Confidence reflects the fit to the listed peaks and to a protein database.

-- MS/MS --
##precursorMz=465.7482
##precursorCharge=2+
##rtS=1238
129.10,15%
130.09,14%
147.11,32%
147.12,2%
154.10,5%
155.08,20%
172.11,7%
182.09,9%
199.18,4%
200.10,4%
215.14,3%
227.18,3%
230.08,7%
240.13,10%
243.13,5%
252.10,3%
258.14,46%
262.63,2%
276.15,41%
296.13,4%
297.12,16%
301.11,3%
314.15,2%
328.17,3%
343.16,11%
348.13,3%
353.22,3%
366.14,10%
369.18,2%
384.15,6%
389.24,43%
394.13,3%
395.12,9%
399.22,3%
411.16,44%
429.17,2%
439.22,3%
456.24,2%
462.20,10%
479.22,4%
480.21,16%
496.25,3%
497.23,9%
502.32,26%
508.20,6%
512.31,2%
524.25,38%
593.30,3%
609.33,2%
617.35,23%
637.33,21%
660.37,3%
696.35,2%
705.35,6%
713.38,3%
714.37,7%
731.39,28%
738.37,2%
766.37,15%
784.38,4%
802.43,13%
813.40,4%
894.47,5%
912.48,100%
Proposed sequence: QANDIIEK, secure
PTMs: none
Calculated mass: 929.4818 Da
Error: +0.0 ppm
Intensity explained: 65%
Bond coverage: 7 of 7
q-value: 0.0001
Protein: Adenylosuccinate lyase (purB, Q99SX9)
Residues: 108-115
Peaks accounted for:
129.10: y1-18
130.09: y1-17
147.11: y1
172.11: a2
182.09: b2-18
199.18: int(II-28)
200.10: b2
215.14: int(IE-28)
227.18: int(II)
230.08: int(ND)
243.13: int(IE)
258.14: y2-18
276.15: y2
296.13: b3-18
297.12: b3-17
301.11: int(AND)
314.15: b3
343.16: int(NDI)
389.24: y3
411.16: b4-18
429.17: b4
456.24: int(NDII)
502.32: y4
524.25: b5-18
617.35: y5
637.33: b6-18
713.38: y6-18
714.37: y6-17
731.39: y6
766.37: b7-18
784.38: b7
802.43: y7

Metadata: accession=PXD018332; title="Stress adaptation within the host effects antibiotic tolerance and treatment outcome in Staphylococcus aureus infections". The analysed material came from Staphylococcus aureus. Insoluble protein fraction digested with trypsin by microwave-assisted digestion (60°C, 30 min), dried, dissolved in 0.1% formic acid; nanoAcquity UPLC coupled to Q Exactive, HCD fragmentation. Sample details: extract: insoluble protein fraction, trypsin digest. For digestion, trypsin was used. Instrument of acquisition: Q Exactive.